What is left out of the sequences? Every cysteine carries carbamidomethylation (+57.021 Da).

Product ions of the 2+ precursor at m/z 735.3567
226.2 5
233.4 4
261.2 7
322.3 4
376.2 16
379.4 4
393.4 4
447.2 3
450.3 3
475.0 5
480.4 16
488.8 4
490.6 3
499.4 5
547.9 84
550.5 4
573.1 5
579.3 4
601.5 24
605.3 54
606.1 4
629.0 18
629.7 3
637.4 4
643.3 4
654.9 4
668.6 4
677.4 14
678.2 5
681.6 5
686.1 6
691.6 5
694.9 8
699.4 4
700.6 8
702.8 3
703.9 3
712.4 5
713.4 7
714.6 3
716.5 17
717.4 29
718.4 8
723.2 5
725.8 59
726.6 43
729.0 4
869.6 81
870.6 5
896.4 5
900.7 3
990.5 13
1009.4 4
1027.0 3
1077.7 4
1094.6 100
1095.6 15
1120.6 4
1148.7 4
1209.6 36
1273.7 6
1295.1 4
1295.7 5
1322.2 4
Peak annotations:
261.2	b2
322.3	y2
376.2	b3
480.4	y4
499.4	y8²⁺
547.9	y9²⁺
601.5	b5
605.3	y10²⁺
643.3	y5
869.6	y7
870.6	y7+i
990.5	b8
1094.6	y9
1095.6	y9+i
1209.6	y10
1295.7	b11
ID: FLDPQPEYSAFR
Estimated confidence: almost certain
Formula: C69H96N16O20
Monoisotopic mass: 1468.6987 Da
Error: +0.1 ppm
Explained intensity: 56%
Bonds covered: 8 of 11
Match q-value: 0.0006
Measured neutral mass: 1468.699 Da

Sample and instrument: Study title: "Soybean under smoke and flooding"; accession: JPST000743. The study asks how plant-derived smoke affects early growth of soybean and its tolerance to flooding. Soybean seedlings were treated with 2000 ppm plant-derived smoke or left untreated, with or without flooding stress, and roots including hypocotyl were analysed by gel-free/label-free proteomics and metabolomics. Gel-free/label-free proteomics of soybean root including hypocotyl; protein extraction, tryptic digestion, nanoLC-MS/MS on an LTQ Orbitrap. Sample details: organism: Glycine max. Proteolysis was carried out with trypsin. Instrument used: LTQ Orbitrap. Expect fragment mass errors of up to 0.5 m/z.